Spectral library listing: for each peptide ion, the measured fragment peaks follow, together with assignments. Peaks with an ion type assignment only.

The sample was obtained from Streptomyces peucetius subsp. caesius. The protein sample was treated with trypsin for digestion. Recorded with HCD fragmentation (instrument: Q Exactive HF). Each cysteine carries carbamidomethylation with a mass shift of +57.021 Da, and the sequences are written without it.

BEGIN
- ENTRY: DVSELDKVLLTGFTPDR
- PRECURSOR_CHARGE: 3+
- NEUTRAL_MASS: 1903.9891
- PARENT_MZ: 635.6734
- 159.076(5%) = int TG
- 175.119(49%) = y1+
- 187.108(100%) = a2+
- 189.088(6%) = int SE-CO
- 197.130(6%) = int LT-H2O
- 215.103(25%) = b2+
- 215.139(7%) = int LT
- 217.082(19%) = int SE
- 229.120(6%) = int LD
- 244.130(10%) = int DK
- 284.124(8%) = b3-H2O+
- 370.171(15%) = y3-NH3+
- 387.199(27%) = y3+
- 413.168(8%) = b4-H2O+
- 431.177(6%) = b4+
- 445.194(12%) = int SELD
- 456.285(8%) = int LDKV
- 488.246(21%) = y4+
- 692.336(54%) = y6+
- 787.378(6%) = b7+
- 793.381(49%) = y7+
- 886.449(21%) = b8+
- 906.462(17%) = y8+
- 999.536(16%) = b9+
- 1001.541(13%) = y9-H2O+
- 1019.552(19%) = y9+
- 1118.620(10%) = y10+
END
Match probability: 99%

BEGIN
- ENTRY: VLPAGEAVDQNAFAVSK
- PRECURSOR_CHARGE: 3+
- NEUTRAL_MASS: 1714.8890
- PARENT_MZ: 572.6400
- 120.081(58%) = F immonium
- 129.102(100%) = y1-H2O+
- 130.087(46%) = y1-NH3+
- 147.113(58%) = y1+
- 185.165(82%) = a2+
- 213.160(30%) = b2+
- 226.118(26%) = int PAG
- 234.145(66%) = y2+
- 258.108(22%) = int AGE
- 333.213(25%) = y3+
- 355.160(38%) = int PAGE
- 404.251(42%) = y4+
- 426.198(58%) = int PAGEA
- 551.322(48%) = y5+
- 622.354(26%) = y6+
- 736.396(27%) = y7+
END
Match probability: 99%